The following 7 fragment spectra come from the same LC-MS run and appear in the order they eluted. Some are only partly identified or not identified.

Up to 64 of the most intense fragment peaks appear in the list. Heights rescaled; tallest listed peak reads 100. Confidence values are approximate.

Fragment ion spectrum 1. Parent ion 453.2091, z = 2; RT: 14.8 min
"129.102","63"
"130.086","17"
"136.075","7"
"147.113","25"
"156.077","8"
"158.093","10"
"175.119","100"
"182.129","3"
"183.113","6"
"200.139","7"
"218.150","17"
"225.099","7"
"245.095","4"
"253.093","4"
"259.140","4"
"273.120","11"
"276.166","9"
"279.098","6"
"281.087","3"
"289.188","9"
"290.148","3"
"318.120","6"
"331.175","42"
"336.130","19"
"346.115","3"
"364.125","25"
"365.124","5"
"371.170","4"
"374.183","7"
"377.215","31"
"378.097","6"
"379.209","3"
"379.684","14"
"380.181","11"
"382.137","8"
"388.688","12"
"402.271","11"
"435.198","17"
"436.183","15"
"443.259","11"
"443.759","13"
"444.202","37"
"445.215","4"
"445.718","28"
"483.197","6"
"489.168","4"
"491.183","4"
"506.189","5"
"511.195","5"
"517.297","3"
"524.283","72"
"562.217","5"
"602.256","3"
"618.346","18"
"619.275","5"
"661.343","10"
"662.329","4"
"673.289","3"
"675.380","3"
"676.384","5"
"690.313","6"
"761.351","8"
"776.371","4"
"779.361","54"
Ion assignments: 158.093 = y1-17, 175.119 = y1, 225.099 = N(+0.98)H-28 internal, 253.093 = N(+0.98)H internal, 259.140 = y2-17, 276.166 = y2, 331.175 = y5^2, 364.125 = b3-18, 377.215 = y3, 379.684 = y6-18^2, 382.137 = b3, 388.688 = y6^2, 444.202 = p-18^2, 511.195 = b4-18, 524.283 = y4, 661.343 = y5, 776.371 = y6
Candidate sequences: {"EN(+0.98)HFTTR": 0.99}
Modified residues: deamidation on N2
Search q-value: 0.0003
Precursor neutral mass: 904.404 Da

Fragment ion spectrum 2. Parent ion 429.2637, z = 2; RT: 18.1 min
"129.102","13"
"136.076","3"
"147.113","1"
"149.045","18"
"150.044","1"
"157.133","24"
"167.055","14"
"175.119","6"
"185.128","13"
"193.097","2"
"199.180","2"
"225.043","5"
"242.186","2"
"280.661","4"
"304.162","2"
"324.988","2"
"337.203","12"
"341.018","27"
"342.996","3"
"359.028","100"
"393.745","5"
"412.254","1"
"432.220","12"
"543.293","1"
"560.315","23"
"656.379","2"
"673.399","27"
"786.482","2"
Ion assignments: 157.133 = a2, 175.119 = y1, 185.128 = b2, 242.186 = LK internal, 280.661 = y4^2, 304.162 = y2, 337.203 = y5^2, 393.745 = y6^2, 432.220 = y3, 543.293 = y4-17, 560.315 = y4, 656.379 = y5-17, 673.399 = y5, 786.482 = y6
Candidate sequences: {"ALLKQER": 0.99}
Modified residues: none
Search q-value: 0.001
Precursor neutral mass: 856.513 Da

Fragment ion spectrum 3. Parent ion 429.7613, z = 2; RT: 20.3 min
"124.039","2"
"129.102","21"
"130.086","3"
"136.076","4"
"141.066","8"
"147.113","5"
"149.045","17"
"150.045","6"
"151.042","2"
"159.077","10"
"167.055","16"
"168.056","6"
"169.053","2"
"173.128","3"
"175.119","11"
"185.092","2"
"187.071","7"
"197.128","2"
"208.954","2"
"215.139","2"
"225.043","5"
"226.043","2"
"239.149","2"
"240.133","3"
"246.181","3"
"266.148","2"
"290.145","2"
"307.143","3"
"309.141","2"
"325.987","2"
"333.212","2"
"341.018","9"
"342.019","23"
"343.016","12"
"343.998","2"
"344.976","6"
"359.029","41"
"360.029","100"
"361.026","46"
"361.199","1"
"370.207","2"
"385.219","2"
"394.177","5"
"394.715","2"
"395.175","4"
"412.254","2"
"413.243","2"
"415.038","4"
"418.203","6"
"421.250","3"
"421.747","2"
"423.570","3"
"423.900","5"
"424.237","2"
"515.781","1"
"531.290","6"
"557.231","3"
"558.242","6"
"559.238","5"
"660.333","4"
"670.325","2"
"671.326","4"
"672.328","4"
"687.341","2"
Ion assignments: none
Candidate sequences: not identified
Precursor neutral mass: 857.508 Da

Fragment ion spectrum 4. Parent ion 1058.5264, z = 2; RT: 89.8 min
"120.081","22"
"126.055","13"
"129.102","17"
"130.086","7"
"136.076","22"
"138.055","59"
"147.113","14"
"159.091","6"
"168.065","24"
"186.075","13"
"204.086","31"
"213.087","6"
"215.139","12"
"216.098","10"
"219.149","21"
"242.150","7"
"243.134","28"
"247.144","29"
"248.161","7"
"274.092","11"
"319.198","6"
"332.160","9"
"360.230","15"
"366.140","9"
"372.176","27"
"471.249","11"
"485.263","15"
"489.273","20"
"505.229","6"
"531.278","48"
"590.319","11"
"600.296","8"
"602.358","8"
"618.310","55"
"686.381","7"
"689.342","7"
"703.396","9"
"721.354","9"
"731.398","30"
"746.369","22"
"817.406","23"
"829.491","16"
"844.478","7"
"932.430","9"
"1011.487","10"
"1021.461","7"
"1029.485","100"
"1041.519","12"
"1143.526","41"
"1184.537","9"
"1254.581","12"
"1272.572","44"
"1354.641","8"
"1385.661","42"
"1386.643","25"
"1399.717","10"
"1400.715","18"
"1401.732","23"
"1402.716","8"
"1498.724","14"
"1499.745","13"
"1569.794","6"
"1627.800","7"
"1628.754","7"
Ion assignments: 120.081 = imm F, 129.102 = y1-18, 130.086 = y1-17, 147.113 = y1, 213.087 = PD internal, 215.139 = LE-28 internal, 216.098 = GAS internal, 219.149 = a2, 243.134 = LE internal, 247.144 = b2, 248.161 = y2, 319.198 = y3, 360.230 = b3, 372.176 = LEE internal, 471.249 = VLEE internal, 485.263 = LEEI internal, 489.273 = b4, 531.278 = y5, 590.319 = a5, 600.296 = b5-18, 618.310 = b5, 689.342 = y7, 731.398 = b6, 746.369 = y8, 817.406 = y9, 844.478 = b7, 932.430 = y10, 1011.487 = y11-18, 1029.485 = y11, 1143.526 = y12, 1272.572 = y13, 1385.661 = y14, 1498.724 = b14, 1627.800 = y16
Candidate sequences: {"FVLEEILENPDAGASPDATK": 0.75}
Precursor neutral mass: 2115.038 Da

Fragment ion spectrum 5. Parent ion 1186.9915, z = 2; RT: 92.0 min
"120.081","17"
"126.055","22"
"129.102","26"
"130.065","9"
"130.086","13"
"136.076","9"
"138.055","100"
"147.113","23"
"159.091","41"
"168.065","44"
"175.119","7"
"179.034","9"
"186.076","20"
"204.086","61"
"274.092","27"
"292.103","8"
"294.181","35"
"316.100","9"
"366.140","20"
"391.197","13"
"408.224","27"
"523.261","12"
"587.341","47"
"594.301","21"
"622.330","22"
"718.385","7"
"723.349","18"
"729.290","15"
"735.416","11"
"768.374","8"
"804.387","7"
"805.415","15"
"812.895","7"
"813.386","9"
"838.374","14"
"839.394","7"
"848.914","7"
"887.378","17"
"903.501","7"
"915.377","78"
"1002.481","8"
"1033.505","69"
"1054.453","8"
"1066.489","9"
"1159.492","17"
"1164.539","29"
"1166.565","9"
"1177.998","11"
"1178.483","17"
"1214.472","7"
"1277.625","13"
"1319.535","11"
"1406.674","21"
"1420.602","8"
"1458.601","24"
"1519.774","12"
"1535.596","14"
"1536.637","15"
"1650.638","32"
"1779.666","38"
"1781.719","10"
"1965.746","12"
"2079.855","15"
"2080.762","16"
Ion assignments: 120.081 = imm F, 129.102 = y1-18, 130.086 = y1-17, 147.113 = y1, 159.091 = imm W, 294.181 = y2, 316.100 = b3, 391.197 = y3-17, 408.224 = y3, 594.301 = y4, 723.349 = y5, 729.290 = b6, 838.374 = y6, 887.378 = y13^2, 915.377 = b7, 1054.453 = y8, 1159.492 = b9, 1177.998 = p-18^2, 1178.483 = p-17^2, 1214.472 = y9, 1319.535 = b10, 1420.602 = b11, 1458.601 = y11, 1535.596 = b12, 1650.638 = b13, 1779.666 = b14, 1965.746 = b15
Candidate sequences: {"C(+39.99)ATQREWPFC(+57.02)TDDEWNFK": 0.70}
Precursor neutral mass: 2371.968 Da

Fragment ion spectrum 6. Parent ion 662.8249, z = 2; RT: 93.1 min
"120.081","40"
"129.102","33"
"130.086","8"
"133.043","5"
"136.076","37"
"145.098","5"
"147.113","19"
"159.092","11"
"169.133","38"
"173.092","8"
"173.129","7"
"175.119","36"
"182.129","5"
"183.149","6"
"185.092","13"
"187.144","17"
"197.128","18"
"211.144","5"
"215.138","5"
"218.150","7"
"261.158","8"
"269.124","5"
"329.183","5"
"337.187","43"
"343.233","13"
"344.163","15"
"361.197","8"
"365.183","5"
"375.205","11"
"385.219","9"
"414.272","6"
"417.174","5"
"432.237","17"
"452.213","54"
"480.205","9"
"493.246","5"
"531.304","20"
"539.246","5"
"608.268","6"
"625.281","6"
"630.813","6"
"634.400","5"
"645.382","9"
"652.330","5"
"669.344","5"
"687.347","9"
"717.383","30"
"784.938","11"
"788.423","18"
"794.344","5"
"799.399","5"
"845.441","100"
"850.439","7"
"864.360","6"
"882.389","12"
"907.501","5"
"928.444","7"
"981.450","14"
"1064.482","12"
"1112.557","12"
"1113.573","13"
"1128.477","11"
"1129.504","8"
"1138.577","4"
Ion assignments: 159.092 = imm W, 175.119 = y1, 185.092 = a2, 361.197 = y2, 365.183 = PN(-17.03)GI internal, 432.237 = y3, 452.213 = a5, 480.205 = b5, 531.304 = y4, 608.268 = b7, 717.383 = y5, 788.423 = y6, 794.344 = b8, 845.441 = y7, 1112.557 = y10
Candidate sequences: {"DPN(-17.03)GIGAWVAWR": 0.70}
Precursor neutral mass: 1323.635 Da

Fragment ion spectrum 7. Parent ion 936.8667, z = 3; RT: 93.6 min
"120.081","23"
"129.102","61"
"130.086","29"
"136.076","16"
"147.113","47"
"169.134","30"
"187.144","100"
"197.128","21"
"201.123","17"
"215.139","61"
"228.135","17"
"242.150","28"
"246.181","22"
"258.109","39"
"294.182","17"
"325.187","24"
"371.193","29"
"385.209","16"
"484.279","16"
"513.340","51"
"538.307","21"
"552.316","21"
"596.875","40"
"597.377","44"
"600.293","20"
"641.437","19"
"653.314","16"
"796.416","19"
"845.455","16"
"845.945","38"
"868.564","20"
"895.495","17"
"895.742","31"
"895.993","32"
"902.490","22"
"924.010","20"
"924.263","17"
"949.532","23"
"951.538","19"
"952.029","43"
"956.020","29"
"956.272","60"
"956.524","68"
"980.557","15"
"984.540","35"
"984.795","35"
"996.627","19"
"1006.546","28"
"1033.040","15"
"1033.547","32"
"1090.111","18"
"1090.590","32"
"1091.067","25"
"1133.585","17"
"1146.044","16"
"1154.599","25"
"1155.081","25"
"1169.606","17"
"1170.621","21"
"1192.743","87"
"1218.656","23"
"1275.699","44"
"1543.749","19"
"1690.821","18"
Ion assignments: 129.102 = y1-18, 130.086 = y1-17, 147.113 = y1, 201.123 = a2, 246.181 = y2, 513.340 = y5, 596.875 = y11^2, 597.377 = y11^2 isotope, 641.437 = y6, 868.564 = y8, 996.627 = y9, 1133.585 = b10, 1192.743 = y11
Candidate sequences: {"DIPIN(+0.98)HSLELIQELPVQNLKPAVVK": 0.75}
Precursor neutral mass: 2807.578 Da

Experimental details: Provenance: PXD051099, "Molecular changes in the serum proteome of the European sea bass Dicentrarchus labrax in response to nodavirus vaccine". Organism(s): Dicentrarchus labrax. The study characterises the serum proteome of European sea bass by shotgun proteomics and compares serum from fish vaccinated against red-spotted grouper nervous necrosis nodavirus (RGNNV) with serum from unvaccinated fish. Experimental condition: material: blood serum. Protease for the digest: trypsin. The instrument used was Orbitrap Exploris 480.